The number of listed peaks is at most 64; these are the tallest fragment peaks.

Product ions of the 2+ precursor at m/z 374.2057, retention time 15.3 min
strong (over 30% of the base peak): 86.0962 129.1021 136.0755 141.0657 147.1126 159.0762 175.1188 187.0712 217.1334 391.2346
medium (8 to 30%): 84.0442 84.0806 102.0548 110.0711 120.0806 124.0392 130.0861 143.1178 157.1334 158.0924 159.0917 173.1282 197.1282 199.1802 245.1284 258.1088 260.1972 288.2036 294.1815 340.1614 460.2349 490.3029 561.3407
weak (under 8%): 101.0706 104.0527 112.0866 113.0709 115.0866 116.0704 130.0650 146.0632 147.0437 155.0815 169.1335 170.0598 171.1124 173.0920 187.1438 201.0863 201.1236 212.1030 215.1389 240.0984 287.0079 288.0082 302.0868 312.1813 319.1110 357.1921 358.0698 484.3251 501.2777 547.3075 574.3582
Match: GEAVPFK - very likely, 95%
Chemical formula: C35H54N8O10 | Mass error: +0.7 ppm | Explained intensity: 43% | Taxon: Homo sapiens | Order not fixed by the main ion series: G1-E2
Peak identities: 84.0442 -> imm. E-H2O | 84.0806 -> imm. K-NH3 | 102.0548 -> imm. E | 120.0806 -> imm. F | 129.1021 -> y1-H2O+ | 130.0861 -> y1-NH3+ | 147.1126 -> y1+ | 159.0762 -> a2+ | 187.0712 -> b2+ | 240.0984 -> b3-H2O+ | 258.1088 -> b3+ | 294.1815 -> y2+ | 391.2346 -> y3+ | 490.3029 -> y4+ | 561.3407 -> y5+

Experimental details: Sample from Homo sapiens. Conditions of this sample: strain: HEK-293T; material: cells; genotype: Flag-CDK4 overexpression; treatment: anti-Flag immunoprecipitation; time: 48 h after transfection; extract: Flag M2-agarose pull-down, SDS-PAGE. Digestion protease: trypsin. How were the spectra acquired? On Orbitrap Fusion Lumos, using HCD.